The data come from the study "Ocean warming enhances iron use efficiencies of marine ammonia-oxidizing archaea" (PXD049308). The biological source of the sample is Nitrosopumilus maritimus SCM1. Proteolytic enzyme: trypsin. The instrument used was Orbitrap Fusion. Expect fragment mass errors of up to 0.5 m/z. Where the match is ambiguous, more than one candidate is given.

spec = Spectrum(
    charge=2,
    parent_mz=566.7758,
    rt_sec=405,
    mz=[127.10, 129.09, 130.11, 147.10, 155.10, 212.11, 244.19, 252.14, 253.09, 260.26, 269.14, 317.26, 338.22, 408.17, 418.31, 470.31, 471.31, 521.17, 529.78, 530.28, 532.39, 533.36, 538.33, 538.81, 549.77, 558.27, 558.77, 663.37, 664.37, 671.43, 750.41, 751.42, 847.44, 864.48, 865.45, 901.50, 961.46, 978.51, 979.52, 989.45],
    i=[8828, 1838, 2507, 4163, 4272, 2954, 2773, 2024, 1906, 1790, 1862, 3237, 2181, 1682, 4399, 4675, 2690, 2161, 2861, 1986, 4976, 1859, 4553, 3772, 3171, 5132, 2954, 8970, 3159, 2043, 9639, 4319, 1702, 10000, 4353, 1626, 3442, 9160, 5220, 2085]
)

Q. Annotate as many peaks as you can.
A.
127.10: a2
129.09: y1-H2O
130.11: y1-NH3
147.10: y1
155.10: b2
252.14: b3-NH3
260.26: y2
269.14: b3
317.26: y3
418.31: y4
470.31: b5
532.39: y5
533.36: y5 isotope
538.33: y10^2
663.37: y6
664.37: y6 isotope
750.41: y7
751.42: y7 isotope
847.44: y8-NH3
864.48: y8
865.45: y8 isotope
978.51: y9
979.52: y9 isotope

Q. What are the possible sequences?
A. GPNNSMNTGLK, probability 0.99

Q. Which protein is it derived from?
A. Ammonia monooxygenase/methane monooxygenase, subunit C (amoC, A9A4U4), residues 90 to 100.

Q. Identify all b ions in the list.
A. b2, b3 and b5.

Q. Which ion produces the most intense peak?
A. The ion at m/z 864.48 is y8, corresponding to the last 8 residues (NSMNTGLK), charge 1+.